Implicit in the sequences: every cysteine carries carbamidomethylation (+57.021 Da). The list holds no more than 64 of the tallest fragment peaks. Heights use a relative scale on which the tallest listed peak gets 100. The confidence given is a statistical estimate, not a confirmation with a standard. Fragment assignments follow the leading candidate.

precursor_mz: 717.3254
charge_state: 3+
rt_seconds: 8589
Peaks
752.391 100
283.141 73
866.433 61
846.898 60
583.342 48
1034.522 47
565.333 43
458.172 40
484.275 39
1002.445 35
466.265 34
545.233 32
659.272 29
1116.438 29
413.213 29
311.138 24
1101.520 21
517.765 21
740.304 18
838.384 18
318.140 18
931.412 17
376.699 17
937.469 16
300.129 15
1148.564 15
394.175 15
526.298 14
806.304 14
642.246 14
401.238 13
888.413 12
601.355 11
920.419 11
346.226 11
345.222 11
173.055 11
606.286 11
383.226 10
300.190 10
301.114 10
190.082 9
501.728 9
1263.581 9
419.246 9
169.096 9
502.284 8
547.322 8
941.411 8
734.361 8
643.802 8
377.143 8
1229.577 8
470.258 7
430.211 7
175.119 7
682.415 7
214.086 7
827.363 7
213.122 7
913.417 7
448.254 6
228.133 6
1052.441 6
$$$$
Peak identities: y6 at 752.391 | a2 at 283.141 | y7 at 866.433 | y15^2+ at 846.898 | y9 at 1034.522 | b3 at 458.172 | b17^2+ at 1002.445 | internal-PGQFD at 545.233 | internal-PGQFDN at 659.272 | b9 at 1116.438 | b2 at 311.138 | y9^2+ at 517.765 | b6 at 740.304 | y15-NH3^2+ at 838.384 | y6^2+ at 376.699 | y8 at 937.469 | y10 at 1148.564 | b3-CH4SO at 394.175 | y16^2+ at 920.419 | y11 at 1263.581 | internal-FDN at 377.143 | b9-CH4SO at 1052.441
Peptide call: YFM[Oxidation]PGQFDNPANPE[Dehydrated]IHFK, probability 0.30; alternatively other, probability 0.70
Precursor neutral mass: 2148.954 Da

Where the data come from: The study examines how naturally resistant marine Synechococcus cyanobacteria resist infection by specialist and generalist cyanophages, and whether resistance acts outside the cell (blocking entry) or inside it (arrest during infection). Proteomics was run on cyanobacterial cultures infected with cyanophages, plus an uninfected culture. Sample conditions: organism: Synechococcus; treatment: cyanophage infection. Proteolytic enzyme: trypsin. Fragment spectra were generated by HCD and measured on Q Exactive.